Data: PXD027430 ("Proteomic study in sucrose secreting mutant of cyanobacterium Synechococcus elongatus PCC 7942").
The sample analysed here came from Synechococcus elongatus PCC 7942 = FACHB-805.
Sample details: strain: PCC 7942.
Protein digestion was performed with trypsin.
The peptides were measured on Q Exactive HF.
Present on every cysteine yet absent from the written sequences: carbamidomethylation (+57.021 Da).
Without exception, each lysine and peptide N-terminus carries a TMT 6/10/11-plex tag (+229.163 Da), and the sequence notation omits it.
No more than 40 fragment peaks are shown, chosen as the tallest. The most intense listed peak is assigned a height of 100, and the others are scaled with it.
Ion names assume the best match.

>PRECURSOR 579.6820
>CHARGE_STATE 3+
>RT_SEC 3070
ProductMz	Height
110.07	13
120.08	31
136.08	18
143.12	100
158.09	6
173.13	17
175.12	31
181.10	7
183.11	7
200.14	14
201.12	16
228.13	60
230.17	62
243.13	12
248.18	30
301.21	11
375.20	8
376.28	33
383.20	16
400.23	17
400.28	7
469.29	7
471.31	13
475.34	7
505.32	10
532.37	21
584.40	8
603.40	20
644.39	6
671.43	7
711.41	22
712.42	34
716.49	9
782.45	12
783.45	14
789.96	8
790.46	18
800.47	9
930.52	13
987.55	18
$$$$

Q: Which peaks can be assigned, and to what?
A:
376.28	y1
505.32	y2
469.29	y5^2
301.21	b1
400.28	b2
471.31	b3
584.40	b4
671.43	b5
800.47	b6
644.39	y3-17
782.45	b6-18
136.08	imm. Y
230.17	intact tag

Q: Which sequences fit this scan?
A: AVALSELYREK
Confidence in the match: 99%

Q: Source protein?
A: Phycobilisome rod linker polypeptide (Synpcc7942_1049, Q31PE0), residues 75 to 85; the same sequence is also encoded elsewhere (other genes: 1).

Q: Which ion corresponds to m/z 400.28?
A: Assignment for m/z 400.28: b2, i.e. the first 2 residues (AV), charge 1+.